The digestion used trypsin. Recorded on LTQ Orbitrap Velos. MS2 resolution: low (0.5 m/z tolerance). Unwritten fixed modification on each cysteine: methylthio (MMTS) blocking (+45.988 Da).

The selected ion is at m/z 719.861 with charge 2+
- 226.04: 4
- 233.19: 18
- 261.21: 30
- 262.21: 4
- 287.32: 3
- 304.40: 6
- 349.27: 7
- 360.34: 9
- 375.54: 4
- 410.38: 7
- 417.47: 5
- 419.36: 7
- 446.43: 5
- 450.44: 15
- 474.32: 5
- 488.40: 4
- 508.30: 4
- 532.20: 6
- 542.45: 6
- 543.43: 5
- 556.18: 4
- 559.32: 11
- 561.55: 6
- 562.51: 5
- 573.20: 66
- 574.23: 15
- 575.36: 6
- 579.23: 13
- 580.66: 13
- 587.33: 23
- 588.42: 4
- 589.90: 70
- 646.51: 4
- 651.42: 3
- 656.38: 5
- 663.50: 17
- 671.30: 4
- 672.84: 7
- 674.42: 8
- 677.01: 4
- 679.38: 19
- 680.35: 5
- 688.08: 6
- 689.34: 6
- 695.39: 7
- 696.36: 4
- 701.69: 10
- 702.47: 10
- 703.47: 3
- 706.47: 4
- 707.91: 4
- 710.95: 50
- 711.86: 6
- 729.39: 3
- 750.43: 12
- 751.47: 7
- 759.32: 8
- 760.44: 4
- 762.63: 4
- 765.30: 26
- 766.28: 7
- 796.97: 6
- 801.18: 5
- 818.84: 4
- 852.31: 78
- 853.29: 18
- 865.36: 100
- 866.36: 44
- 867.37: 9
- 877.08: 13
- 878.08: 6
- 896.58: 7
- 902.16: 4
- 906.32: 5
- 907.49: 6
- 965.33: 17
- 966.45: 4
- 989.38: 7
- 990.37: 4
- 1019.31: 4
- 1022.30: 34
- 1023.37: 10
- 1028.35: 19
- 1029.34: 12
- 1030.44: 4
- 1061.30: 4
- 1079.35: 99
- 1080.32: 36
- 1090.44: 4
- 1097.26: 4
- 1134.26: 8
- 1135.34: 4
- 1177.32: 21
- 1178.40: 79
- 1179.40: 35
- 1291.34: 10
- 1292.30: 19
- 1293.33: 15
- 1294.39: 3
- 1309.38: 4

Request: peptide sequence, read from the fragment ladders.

At charge 2+, a precursor m/z of 719.861 gives a neutral mass of 1437.707 Da.

With water plus a proton (19.018) as the starting point, the y ladder from the C-terminus reads:
y(n) 579.23: +560.21 = an unassigned stretch
y(n) 765.30: +186.07 = W
y(n) 852.31: +87.01 = S
y(n) 965.33: +113.02 = L/I
y(n) 1022.30: +56.97 = G
y(n) 1079.35: +57.05 = G
y(n) 1178.40: +99.05 = V
Last y ion to whole peptide (MH+): 260.31 = tentatively E + M, or F + L/I, or L/I + M(+15.99), or P + Y, order unknown

The b ions, taken from the N-terminus, build up from a proton (1.007):
b2 261.21: +260.20 = tentatively E + M, or F + L/I, or L/I + M(+15.99), or P + Y, order unknown
b3 360.34: +99.13 = V
b(n) 587.33: +226.99 = tentatively A + R, or K/Q + V, or L/I + N, order unknown
b(n) 674.42: +87.09 = S
b(n) 989.38: +314.96 = tentatively E + W, order unknown
b(n) 1090.44: +101.06 = T
b(n) 1177.32: +86.88 = S
b(n) 1292.30: +114.98 = D
Remainder from the last b ion to MH+ minus water: 128.40 = K/Q

Across the two ladders, b 989.38 to the complement of y 579.23: 128.89 = E

From these steps alone: <gap 260.20>VGGLSWETSD(K/Q). Mass does not tell L from I, so L stands for either.

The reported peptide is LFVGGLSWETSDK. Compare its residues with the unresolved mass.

260.20 Da is LF, whose residues add up to 260.152.
Total: 1437.714 Da calculated, 1437.707 Da from the precursor.

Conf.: 0.99
Annotated peaks:
* 1079.35 = y10
* 1178.40 = y11
* 852.31 = y7
* 589.90 = y11++
* 710.95 = prec-H2O++
* 1080.32 = y10 13C
* 1179.40 = y11 13C
* 1022.30 = y9
* 261.21 = b2
* 765.30 = y6
* 587.33 = b6
* 1177.32 = b11
* 1292.30 = b12
* 233.19 = a2
* 853.29 = y7 13C
* 965.33 = y8
* 663.50 = y12++
* 1293.33 = b12 13C
* 579.23 = y5
* 580.66 = y11-H2O++
* 559.32 = a6
* 1023.37 = y9 13C
* 360.34 = b3
* 674.42 = b7
* 989.38 = b9
* 766.28 = y6 13C
* 656.38 = b7-H2O
* 1090.44 = b10
* 966.45 = y8 13C
* 990.37 = b9 13C
* 1061.30 = y10-H2O
* 588.42 = b6 13C